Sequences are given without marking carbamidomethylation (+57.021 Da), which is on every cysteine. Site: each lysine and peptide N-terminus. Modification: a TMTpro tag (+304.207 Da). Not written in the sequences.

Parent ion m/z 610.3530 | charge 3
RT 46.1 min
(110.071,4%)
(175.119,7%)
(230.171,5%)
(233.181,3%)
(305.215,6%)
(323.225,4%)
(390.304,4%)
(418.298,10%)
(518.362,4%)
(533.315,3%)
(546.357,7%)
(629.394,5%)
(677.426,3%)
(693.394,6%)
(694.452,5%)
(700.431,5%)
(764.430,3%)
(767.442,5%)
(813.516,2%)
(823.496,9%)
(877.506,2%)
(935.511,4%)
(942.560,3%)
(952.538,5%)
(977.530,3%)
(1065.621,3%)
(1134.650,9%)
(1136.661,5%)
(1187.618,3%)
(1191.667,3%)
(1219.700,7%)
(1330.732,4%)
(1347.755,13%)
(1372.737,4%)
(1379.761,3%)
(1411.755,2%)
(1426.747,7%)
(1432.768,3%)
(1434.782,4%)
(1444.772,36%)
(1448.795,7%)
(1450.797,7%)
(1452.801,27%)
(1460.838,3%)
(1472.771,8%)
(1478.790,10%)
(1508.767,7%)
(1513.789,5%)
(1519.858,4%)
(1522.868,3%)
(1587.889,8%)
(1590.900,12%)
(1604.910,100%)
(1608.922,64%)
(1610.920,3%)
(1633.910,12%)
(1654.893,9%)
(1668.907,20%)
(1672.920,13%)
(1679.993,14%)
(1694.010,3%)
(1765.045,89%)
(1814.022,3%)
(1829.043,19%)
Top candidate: LQM(ox)AIEESKR
Conf.: highly likely, 90%
Mods: oxidation on M3
Error: -0.1 ppm
Matched intensity: 21%
Bond coverage: 8 of 9
Source protein: Epsin-1 (Epn1, O88339)
Position in protein: 238-247
Matched peaks:
y1 175.119
tag ion 305.215
a1 390.304
b1 418.298
a2 518.362
y6^2 533.315
b2 546.357
b3-CH4SO 629.394
y3-NH3 677.426
b3 693.394
y3 694.452
b4-CH4SO 700.431
b4 764.430
b5-CH4SO 813.516
y4 823.496
b5 877.506
y5-NH3 935.511
b6-CH4SO 942.560
y5 952.538
y6 1065.621
y7 1136.661
y8-CH4SO 1219.700
y9-CH4SO 1347.755
y9 1411.755
parent 1829.043

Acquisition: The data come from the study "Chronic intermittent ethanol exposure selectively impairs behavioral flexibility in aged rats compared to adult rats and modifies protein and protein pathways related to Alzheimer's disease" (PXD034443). The analysed material came from Rattus norvegicus. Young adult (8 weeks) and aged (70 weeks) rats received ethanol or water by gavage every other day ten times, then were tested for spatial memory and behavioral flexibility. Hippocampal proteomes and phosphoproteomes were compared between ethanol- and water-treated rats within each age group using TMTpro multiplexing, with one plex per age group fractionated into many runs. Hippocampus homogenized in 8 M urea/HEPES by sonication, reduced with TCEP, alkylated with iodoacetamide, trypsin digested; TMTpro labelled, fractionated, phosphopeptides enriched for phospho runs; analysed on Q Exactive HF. Conditions of this sample: material: hippocampus; time: aged (70 weeks old at start); tmt mix: ethanol gavage and water gavage rats; fraction: 6. Digest: trypsin. MS instrument: Q Exactive HF.